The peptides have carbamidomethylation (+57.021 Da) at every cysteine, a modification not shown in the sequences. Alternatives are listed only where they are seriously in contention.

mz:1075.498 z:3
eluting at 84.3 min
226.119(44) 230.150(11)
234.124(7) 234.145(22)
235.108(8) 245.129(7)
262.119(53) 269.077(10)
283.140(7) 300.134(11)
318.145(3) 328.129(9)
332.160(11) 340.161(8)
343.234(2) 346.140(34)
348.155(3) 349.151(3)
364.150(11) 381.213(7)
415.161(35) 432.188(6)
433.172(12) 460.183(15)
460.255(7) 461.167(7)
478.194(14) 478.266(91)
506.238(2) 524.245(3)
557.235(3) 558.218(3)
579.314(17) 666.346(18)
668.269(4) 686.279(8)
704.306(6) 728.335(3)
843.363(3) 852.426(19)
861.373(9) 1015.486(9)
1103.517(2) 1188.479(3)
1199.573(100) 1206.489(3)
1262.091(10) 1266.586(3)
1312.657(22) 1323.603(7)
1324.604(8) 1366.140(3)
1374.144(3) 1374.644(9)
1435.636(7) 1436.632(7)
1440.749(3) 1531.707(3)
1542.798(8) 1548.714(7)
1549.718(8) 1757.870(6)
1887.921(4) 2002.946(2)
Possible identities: {"ESFNPQGGTTGFDESETKLPSYWSTPFSK": "high"}
PTMs: none | Formula: C145H206N34O50 | Matched intensity: 74% | Cleavages seen: 14 of 28 | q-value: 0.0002 | Neutral mass: 3223.472 Da
Assigned peaks: y2 = 234.145, y3 = 381.213, y4 = 478.266, y5 = 579.314, y6 = 666.346, y7 = 852.426, y8 = 1015.486, y10 = 1199.573, y11 = 1312.657, y12 = 1440.749, y15 = 1757.870, y19++ = 1103.517, y25++ = 1374.144, b3 = 364.150, b4 = 478.194, y4-H2O = 460.255, b3-H2O = 346.140, b4-H2O = 460.183, b4-NH3 = 461.167, b5-H2O = 557.235, b5-NH3 = 558.218, b6-NH3 = 686.279, int. PQ = 226.119, int. TK = 230.150, int. FN-CO = 234.124, int. SF = 235.108, int. PF = 245.129, int. FN = 262.119, int. PQG = 283.140, int. PFS = 332.160, int. NPQ = 340.161, int. TKL = 343.234, int. PSY = 348.155, int. SFN = 349.151

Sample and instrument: The protease used was trypsin. What were the spectra measured on? Q Exactive.